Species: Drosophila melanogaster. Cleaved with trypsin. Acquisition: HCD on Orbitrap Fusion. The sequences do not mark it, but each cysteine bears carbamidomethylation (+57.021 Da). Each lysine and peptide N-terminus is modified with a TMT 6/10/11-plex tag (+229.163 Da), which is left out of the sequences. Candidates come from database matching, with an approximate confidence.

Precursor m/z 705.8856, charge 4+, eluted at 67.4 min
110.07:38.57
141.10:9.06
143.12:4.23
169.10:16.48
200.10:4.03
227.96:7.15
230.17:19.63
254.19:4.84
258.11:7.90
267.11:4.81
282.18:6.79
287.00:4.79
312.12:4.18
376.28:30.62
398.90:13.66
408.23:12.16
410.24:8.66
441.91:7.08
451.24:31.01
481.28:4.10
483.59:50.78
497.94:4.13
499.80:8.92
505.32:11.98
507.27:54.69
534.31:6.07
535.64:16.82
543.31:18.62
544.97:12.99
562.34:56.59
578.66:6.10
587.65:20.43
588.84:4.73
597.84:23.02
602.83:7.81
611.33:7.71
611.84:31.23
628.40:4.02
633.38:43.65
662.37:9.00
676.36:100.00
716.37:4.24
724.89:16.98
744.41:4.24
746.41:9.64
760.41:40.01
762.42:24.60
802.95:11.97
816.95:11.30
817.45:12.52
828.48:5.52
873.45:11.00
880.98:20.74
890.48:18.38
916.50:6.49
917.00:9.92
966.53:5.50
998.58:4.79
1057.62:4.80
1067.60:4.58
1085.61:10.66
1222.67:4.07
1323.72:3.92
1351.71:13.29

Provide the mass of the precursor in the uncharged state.
The m/z less the proton mass (1.00728), all multiplied by 4, is 2819.513 Da.

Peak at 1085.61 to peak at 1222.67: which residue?
The difference is 137.06, which corresponds to histidine (H), residue mass 137.06.

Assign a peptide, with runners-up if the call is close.
1. RLEAELGSHEPAIQAVQEAGEK, very strong, 99%

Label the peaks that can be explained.
110.07 Imm-H, 141.10 PA-CO internal, 169.10 PA internal, 200.10 QA internal, 230.17 tag ion, 258.11 QE internal, 267.11 HE internal, 282.18 PAI internal, 376.28 y1+, 408.23 b9+++, 410.24 PAIQ internal, 451.24 b10+++, 481.28 PAIQA internal, 483.59 b11+++, 499.80 b7++, 505.32 y2+, 507.27 b12+++, 534.31 b8-H2O++, 543.31 b8++, 544.97 b13+++, 562.34 y3+, 587.65 b14+++, 602.83 b9-H2O++, 611.33 b15+++, 611.84 b9++, 628.40 b3+, 633.38 y4+, 676.36 b10++, 716.37 b11-NH3++, 724.89 b11++, 744.41 y5-H2O+, 760.41 b12++, 762.42 y5+, 816.95 b13++, 817.45 b13++ isotope, 828.48 b5+, 873.45 y6-NH3+, 880.98 b14++, 890.48 y6+, 916.50 b15++, 917.00 b15++ isotope, 998.58 b7+, 1057.62 a8+, 1067.60 b8-H2O+, 1085.61 b8+, 1222.67 b9+, 1323.72 a10+, 1351.71 b10+

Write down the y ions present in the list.
y1, y2, y3, y4, y5 and y6.